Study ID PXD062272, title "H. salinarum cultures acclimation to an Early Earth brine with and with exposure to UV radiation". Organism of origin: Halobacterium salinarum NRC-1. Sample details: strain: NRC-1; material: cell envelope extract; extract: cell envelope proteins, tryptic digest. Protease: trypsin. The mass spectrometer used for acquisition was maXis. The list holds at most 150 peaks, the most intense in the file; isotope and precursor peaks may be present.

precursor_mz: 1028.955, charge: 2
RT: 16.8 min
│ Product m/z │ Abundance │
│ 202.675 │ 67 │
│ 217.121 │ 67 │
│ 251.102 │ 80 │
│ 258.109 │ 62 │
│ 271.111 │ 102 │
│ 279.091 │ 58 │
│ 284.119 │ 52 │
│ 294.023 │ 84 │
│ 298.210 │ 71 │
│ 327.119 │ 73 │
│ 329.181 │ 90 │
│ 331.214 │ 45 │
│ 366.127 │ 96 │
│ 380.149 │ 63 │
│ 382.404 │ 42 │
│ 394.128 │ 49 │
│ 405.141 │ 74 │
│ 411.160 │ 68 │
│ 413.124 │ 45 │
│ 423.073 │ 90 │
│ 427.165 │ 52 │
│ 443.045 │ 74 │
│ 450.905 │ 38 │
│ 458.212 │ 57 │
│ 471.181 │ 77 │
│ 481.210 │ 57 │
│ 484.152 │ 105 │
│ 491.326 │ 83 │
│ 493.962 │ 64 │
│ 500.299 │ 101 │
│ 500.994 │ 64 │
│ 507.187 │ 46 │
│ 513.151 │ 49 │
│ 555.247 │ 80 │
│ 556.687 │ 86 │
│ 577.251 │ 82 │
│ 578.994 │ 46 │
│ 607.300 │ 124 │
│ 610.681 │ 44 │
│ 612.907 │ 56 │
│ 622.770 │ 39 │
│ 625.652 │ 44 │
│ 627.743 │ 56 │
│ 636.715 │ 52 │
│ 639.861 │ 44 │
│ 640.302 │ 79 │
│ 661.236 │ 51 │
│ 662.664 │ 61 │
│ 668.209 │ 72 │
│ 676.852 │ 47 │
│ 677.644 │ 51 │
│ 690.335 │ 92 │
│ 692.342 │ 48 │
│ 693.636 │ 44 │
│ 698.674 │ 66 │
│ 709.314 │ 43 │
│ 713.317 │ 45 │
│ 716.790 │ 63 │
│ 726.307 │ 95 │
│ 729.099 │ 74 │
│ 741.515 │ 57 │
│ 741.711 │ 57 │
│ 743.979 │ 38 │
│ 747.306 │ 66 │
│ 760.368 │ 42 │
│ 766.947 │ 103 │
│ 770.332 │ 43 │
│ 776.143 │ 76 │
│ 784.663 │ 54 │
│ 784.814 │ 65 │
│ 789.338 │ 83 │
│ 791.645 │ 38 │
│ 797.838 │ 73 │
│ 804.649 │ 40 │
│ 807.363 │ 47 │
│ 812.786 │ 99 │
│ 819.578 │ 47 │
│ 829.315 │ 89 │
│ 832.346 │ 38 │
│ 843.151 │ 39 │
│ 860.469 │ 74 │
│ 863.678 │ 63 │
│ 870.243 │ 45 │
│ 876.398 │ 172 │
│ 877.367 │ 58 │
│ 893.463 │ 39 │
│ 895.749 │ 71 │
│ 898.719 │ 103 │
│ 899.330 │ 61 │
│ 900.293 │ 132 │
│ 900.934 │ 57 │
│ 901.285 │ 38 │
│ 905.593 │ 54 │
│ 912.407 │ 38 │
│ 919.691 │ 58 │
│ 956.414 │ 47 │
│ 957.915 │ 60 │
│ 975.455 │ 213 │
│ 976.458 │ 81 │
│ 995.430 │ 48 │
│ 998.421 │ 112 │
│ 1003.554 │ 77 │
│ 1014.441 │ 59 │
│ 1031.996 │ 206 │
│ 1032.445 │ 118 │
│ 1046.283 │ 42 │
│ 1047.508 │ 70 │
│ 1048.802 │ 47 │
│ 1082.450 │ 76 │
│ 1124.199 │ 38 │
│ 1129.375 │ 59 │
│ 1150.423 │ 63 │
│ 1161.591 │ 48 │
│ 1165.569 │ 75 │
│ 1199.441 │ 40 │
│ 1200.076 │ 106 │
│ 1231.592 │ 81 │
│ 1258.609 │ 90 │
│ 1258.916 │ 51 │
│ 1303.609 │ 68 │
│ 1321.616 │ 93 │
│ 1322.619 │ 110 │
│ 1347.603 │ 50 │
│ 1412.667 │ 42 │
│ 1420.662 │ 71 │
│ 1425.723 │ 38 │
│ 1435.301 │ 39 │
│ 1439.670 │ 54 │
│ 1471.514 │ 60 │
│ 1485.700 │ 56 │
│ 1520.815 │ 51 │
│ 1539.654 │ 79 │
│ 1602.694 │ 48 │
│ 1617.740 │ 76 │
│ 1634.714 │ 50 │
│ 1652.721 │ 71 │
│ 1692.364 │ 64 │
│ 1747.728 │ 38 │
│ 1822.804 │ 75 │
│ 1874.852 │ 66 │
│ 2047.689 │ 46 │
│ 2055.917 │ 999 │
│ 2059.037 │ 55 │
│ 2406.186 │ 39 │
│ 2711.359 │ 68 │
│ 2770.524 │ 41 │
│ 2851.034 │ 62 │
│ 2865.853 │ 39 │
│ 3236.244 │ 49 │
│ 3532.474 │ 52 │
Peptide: AADYSEVM[+15.9949]QAVADGDLTER (highly likely)
PTMs: oxidation on M8; From protein: Transducer protein Htr6 (htr6, B0R461); Residues: 415-433; Measured neutral mass: 2055.895 Da
Ion assignments: [(975.46, "y9"), (876.40, "y8"), (1322.62, "y12 isotope"), (1321.62, "y12"), (690.34, "y6"), (976.46, "y9 isotope"), (1539.65, "b15"), (1082.45, "b10"), (1652.72, "b16"), (1420.66, "y13"), (1303.61, "y12-H2O"), (258.11, "b3"), (957.92, "y17++"), (1634.71, "b16-H2O")]